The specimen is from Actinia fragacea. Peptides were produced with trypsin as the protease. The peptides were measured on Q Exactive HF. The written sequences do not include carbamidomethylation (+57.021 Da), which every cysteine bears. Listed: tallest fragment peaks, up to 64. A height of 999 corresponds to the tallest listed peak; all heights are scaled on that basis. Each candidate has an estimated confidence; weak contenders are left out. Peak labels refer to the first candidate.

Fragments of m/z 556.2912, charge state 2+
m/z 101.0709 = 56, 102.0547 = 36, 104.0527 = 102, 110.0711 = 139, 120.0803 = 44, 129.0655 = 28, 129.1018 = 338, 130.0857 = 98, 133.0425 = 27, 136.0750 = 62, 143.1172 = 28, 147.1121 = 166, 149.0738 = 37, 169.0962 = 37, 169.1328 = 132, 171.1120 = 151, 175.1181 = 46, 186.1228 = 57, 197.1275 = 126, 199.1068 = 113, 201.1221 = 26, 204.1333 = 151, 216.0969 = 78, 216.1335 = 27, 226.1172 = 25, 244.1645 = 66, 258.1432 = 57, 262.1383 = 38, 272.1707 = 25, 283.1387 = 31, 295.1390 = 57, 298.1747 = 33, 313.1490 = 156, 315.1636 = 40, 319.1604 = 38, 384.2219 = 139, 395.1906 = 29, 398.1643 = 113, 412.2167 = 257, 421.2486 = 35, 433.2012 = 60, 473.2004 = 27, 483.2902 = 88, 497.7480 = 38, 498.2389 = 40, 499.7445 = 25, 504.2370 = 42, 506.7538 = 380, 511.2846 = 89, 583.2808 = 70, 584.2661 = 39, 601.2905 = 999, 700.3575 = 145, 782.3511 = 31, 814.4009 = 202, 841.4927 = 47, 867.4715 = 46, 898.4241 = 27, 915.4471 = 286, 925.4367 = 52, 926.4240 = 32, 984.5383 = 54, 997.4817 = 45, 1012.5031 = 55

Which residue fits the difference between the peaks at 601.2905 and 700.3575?
The two peaks differ by 99.0670; this matches valine (V), residue mass 99.0684.

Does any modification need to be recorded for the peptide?
No, nothing to report.

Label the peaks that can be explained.
y1: 147.1121
y2: 204.1333
y3: 319.1604
y4: 433.2012
y5: 504.2370
y6: 601.2905
y7: 700.3575
y8: 814.4009
y9: 915.4471
y10: 1012.5031
y10^2: 506.7538
b2: 197.1275
b3: 298.1747
b4: 412.2167
b5: 511.2846
y1-H2O: 129.1018
y1-NH3: 130.0857
y2-H2O: 186.1228
y6-H2O: 583.2808
y6-NH3: 584.2661
y9-NH3: 898.4241
y10-H2O^2: 497.7480
y10-NH3^2: 498.2389
b4-NH3: 395.1906
a2: 169.1328
a4: 384.2219
a5: 483.2902
int(PA): 169.0962
int(PT-CO): 171.1120
int(PT): 199.1068
int(TN): 216.0969
int(PAN): 283.1387
int(PTN-H2O): 295.1390
int(PTN): 313.1490
int(TNV): 315.1636
int(PAND): 398.1643

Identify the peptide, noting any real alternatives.
* VPTNVPANDGK | 0.99